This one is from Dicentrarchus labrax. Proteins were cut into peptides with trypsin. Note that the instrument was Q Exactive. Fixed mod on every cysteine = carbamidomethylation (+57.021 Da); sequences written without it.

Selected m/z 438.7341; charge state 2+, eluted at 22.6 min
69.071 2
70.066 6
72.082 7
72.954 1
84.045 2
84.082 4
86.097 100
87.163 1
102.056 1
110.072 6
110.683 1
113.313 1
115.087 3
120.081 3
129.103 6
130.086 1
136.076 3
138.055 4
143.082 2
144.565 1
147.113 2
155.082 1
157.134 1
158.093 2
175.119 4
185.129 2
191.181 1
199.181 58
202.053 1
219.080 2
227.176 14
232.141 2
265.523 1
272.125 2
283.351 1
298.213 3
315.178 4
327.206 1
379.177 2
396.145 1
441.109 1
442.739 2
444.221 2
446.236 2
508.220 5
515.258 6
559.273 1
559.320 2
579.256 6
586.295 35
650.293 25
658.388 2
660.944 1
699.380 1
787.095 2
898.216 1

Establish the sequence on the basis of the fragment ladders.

The uncharged mass of the precursor at m/z 438.7341 (2+) is 875.454 Da.

Reading the y ions from the C-terminus, with water plus a proton (19.018) as the start:
y1 175.119: +156.101 = R
y2 232.141: +57.022 = G
y3 379.177: +147.036 = M(+15.99)
y4 508.220: +129.043 = E
y5 579.256: +71.036 = A
y6 650.293: +71.037 = A
Mass difference, last y ion to MH+: 226.17 = a gap consistent with L/I + L/I

Reading from the N-terminal end, the b series starts at a proton (1.007):
b2 227.176: +226.169 = a gap consistent with L/I + L/I
b3 298.213: +71.037 = A

Sequence with mass gaps: {226.169}AAEM(ox)GR.

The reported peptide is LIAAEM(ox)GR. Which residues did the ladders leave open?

LI accounts for the 226.169 gap (calc. 226.168).
Total: 875.453 Da calculated, 875.454 Da from the precursor.

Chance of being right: 0.99
Fragment annotation: 84.05 -> E-H2O immonium, 86.10 -> L/I immonium, 102.06 -> E immonium, 115.09 -> internal-AA-CO, 143.08 -> internal-AA, 157.13 -> internal-IA-CO, 158.09 -> y1-NH3, 175.12 -> y1, 185.13 -> internal-IA, 199.18 -> a2, 227.18 -> b2, 232.14 -> y2, 272.13 -> internal-AAE, 298.21 -> b3, 315.18 -> y3-CH4SO, 379.18 -> y3, 444.22 -> y4-CH4SO, 508.22 -> y4, 515.26 -> y5-CH4SO, 579.26 -> y5, 586.30 -> y6-CH4SO, 650.29 -> y6, 699.38 -> y7-CH4SO